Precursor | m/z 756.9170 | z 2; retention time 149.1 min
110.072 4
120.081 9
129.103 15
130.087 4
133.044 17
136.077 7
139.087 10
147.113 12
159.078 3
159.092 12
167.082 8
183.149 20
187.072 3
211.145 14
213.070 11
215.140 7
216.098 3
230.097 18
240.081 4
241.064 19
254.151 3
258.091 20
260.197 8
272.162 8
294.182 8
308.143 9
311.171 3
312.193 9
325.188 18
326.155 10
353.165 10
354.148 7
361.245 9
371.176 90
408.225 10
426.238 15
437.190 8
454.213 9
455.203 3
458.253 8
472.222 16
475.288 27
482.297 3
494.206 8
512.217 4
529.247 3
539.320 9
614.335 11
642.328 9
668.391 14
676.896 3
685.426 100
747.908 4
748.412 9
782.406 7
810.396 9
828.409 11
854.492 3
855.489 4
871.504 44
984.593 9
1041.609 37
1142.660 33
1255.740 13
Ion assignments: 147.113 (y1 +K) | 260.197 (y2 +L) | 361.245 (y3 +T) | 475.288 (y4 +N) | 685.426 (y6 +PI) | 871.504 (y7 +W) | 984.593 (y8 +L) | 1041.609 (y9 +G) | 1142.660 (y10 +T) | 1255.740 (y11 +L) | 676.896 (y12 2+ +P) | 258.091 (b2 +C(cam)P) | 371.176 (b3 +L) | 472.222 (b4 +T) | 529.247 (b5 +G) | 642.328 (b6 +L) | 828.409 (b7 +W) | 129.103 (y1-H2O) | 130.087 (y1-NH3) | 240.081 (b2-H2O) | 353.165 (b3-H2O) | 454.213 (b4-H2O) | 810.396 (b7-H2O) | 133.044 (a1) | 230.097 (a2) | 614.335 (a6) | 747.908 (p-H2O 2+) | 159.078 (internal-TG) | 183.149 (internal-PL-CO) | 211.145 (internal-PL) | 215.140 (internal-LT) | 216.098 (internal-NT) | 254.151 (internal-LTG-H2O) | 272.162 (internal-LTG) | 294.182 (internal-PLT-H2O) | 312.193 (internal-PLT) | 325.188 (internal-PIN) | 426.238 (internal-PINT) | 482.297 (internal-PLTGL) | 539.320 (internal-PINTL) | 159.092 (W immonium)
Peptide: C(cam)PLTGLWPINTLK
Estimated confidence: 0.99
Modifications: carbamidomethylation on C1 | Mass error: +1.6 ppm | Intensity explained: 79% | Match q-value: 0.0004 | Protein match: Beta-2-glycoprotein 1 (APOH, P02749) | Residues: 66-78 | Residues the ladder does not order: P8-I9

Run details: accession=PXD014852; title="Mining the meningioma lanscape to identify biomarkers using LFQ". Organism of origin: Homo sapiens. Sample conditions: material: brain tumor tissue; clinical group: meningioma. Digestion protease: trypsin. Acquired on Q Exactive with HCD.